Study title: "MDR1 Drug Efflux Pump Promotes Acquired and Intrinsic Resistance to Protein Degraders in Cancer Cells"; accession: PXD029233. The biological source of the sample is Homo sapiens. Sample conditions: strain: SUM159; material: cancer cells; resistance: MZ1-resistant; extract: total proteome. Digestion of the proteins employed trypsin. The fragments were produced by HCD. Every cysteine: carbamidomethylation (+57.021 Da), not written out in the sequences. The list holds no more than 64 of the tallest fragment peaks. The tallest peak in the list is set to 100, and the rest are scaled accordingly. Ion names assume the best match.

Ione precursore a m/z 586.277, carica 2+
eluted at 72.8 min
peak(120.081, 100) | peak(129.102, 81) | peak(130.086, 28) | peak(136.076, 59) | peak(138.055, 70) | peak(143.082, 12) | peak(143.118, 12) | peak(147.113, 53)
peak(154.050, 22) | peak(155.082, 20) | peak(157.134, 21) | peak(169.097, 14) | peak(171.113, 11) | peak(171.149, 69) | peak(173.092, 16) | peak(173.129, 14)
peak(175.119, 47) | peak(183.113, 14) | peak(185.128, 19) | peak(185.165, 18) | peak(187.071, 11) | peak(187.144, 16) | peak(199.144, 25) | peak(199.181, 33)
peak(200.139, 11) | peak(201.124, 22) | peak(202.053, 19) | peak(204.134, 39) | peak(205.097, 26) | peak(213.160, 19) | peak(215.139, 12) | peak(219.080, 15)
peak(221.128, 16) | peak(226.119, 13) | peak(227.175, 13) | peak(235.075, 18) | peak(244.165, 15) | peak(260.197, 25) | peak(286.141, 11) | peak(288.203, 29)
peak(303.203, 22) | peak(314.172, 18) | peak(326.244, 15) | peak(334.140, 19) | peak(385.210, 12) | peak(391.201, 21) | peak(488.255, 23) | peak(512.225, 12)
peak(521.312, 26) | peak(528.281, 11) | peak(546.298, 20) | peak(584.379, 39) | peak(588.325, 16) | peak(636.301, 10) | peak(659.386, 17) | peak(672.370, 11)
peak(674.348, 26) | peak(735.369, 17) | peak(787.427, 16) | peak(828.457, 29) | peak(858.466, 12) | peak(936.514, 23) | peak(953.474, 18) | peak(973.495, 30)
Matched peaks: y1 at 147.113; y2 at 204.134; y3 at 303.203; y8 at 953.474; b2 at 219.080; y1-H2O at 129.102; y1-NH3 at 130.086; b2-CH4SO at 155.082; Y immonium at 136.076
Plausible peptides: {"AM(+15.99)SDYWVVGK": "90%"}
PTMs: oxidation on M2 | Elemental formula: C53H78N12O16S | Matched intensity: 22% | Backbone bonds with an ion: 4 of 9 | Source protein: Vacuolar fusion protein CCZ1 homolog (CCZ1, P86791) | Protein's organism: Homo sapiens | Precursor neutral mass: 1170.539 Da | Stretches of unproven order: A1-M2, S3-V7